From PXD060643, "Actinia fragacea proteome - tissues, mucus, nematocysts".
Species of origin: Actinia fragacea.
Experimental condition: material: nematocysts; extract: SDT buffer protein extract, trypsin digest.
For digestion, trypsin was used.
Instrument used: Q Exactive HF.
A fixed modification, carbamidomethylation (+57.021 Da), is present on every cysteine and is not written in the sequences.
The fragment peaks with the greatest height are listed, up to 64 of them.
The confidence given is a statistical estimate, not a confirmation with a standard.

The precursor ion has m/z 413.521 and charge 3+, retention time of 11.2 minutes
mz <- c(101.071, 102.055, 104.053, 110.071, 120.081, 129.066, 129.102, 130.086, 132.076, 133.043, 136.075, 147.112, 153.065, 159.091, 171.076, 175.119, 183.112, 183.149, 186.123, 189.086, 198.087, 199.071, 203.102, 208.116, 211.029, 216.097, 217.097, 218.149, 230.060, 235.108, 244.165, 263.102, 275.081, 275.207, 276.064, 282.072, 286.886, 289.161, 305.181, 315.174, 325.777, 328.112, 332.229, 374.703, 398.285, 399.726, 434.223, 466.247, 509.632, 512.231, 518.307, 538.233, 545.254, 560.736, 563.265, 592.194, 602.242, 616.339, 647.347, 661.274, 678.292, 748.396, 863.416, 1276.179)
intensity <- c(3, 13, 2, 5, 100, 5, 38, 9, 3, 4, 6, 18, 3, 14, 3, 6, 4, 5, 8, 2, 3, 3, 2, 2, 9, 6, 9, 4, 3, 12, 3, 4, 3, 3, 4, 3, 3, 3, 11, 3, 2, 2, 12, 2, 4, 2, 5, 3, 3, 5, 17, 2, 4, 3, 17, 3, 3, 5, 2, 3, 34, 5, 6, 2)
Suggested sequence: TNCDTEWGKK (99%)
Modifications: only the fixed ones; Bond coverage: 8 of 9; Measured neutral mass: 1237.541 Da; Residues the ladder does not order: T1-N2
Peak assignments: 147.112 y1, 275.207 y2, 332.229 y3, 518.307 y4, 647.347 y5, 748.396 y6, 374.703 y6++, 863.416 y7, 512.231 y8++, 216.097 b2, 129.102 y1-H2O, 130.086 y1-NH3, 315.174 y5-H2O++, 560.736 y9-NH3++, 198.087 b2-H2O, 199.071 b2-NH3, 102.055 imm. E, 133.043 imm. C(cam), 159.091 imm. W
Probable second peptide in the scan: FDEESAK, 2+, precursor 413.19. Ions: 218.149 y2, 263.102 b2, 305.181 y3, 434.223 y4, 563.265 y5, 678.292 y6